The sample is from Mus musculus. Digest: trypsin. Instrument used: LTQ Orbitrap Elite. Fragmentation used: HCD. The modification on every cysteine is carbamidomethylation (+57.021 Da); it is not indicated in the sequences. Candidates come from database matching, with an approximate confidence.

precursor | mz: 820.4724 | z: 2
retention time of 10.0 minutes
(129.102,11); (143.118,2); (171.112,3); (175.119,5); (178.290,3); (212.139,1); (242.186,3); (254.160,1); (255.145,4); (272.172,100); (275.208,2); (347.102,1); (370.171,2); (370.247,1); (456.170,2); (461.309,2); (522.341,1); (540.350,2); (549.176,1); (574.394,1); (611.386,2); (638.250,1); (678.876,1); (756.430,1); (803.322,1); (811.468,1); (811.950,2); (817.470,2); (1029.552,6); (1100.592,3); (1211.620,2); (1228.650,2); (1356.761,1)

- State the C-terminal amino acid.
  K, that is, lysine.

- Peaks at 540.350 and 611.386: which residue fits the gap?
  A residue mass of 71.037, that of alanine (A), matches the observed gap of 71.036.

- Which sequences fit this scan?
    AVLKQAPDNEISVKK | 99%

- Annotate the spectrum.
  - 129.102: y1-H2O
- 1029.552: y9
- 1100.592: y10
- 171.112: b2
- 811.950: precursor-NH3²⁺
- 1211.620: y11-NH3
- 275.208: y2
- 143.118: a2
- 540.350: b5
- 461.309: y4
- 611.386: b6
- 817.470: y7
- 1228.650: y11
- 456.170: internal PDNE
- 811.468: precursor-H2O²⁺
- 678.876: y12²⁺
- 574.394: y5
- 370.247: internal LKQ
- 522.341: b5-H2O

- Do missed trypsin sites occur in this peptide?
  Cleavage did not occur after K4 and K14; the total is 2.